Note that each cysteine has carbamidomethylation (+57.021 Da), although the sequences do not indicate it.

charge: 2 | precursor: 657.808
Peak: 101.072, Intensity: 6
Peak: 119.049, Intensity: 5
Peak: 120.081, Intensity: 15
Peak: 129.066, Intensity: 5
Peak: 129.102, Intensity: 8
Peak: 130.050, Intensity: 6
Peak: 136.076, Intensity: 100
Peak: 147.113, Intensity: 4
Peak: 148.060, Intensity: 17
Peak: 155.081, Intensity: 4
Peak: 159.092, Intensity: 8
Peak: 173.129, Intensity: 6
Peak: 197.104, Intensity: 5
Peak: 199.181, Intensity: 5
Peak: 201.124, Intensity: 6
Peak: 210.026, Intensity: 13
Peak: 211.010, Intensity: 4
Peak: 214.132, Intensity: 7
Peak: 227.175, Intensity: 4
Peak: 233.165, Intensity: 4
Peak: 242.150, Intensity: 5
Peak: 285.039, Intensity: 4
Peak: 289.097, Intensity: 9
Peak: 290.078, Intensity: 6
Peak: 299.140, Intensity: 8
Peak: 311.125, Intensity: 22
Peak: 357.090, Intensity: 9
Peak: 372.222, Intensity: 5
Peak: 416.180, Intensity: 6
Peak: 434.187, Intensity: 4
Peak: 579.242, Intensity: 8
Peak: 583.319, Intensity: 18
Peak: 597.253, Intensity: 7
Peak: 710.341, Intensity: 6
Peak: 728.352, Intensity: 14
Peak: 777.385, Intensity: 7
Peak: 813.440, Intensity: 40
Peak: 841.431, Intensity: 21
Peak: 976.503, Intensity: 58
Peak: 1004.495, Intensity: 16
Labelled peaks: Imm-Y = 136.08; a9 = 976.50; a8 = 813.44; y2 = 311.13; b8 = 841.43; y1 = 148.06; b9 = 1004.50; b7 = 728.35; Imm-W = 159.09; b2 = 214.13; int(SL-CO) = 173.13; y1-H2O = 130.05; b7-H2O = 710.34; int(SL) = 201.12; b2-NH3 = 197.10; int(PG) = 155.08
Proposed sequence: GRWPGSSLYYE
ID confidence: secure, 99%
Runners-up: n/a
Matched intensity: 66% | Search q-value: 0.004 | Protein match: Delta(14)-sterol reductase LBR (Lbr, Q3U9G9) | Location: 14-24 | Species: Mus musculus

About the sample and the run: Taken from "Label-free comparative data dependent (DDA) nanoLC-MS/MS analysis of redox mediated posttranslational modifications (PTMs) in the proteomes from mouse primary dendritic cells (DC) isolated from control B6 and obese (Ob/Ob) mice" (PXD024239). The sample is from Mus musculus. Cleavage enzyme: trypsin. The mass spectrometer was Q Exactive HF.